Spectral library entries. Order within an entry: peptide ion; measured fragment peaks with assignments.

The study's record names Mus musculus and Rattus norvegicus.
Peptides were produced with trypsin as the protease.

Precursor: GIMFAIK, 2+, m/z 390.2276
104.053 / 9.9 "imm M",
119.071 / 9.1,
129.102 / 6.1 "y1-18",
130.085 / 5.8 "y1-17",
137.081 / 12.6,
143.118 / 58.6 "a2",
147.113 / 14.3 "y1",
149.023 / 16.5,
165.091 / 10.9,
169.086 / 4.1,
171.113 / 8.2 "b2",
176.119 / 6.6,
191.106 / 16.1,
192.110 / 26.1,
205.225 / 4.4,
207.102 / 4.0,
209.117 / 5.0,
210.120 / 6.9,
216.183 / 3.5,
220.108 / 5.6,
222.997 / 6.1,
236.100 / 8.4,
251.121 / 6.6,
253.108 / 5.8,
254.110 / 13.2,
260.196 / 5.7 "y2",
271.303 / 3.9,
272.123 / 4.6,
279.117 / 13.0,
302.806 / 8.6,
319.151 / 5.3,
324.151 / 11.0,
329.824 / 4.0,
331.234 / 6.8 "y3",
332.045 / 9.5,
350.153 / 29.1 "int MFA",
354.165 / 5.7,
361.070 / 7.6,
361.213 / 4.6,
372.121 / 8.5,
372.173 / 100.0,
372.264 / 4.4,
424.146 / 4.0,
478.303 / 5.5 "y4",
609.343 / 19.2 "y5",
610.336 / 5.2,
692.022 / 3.9
P(correct): 98%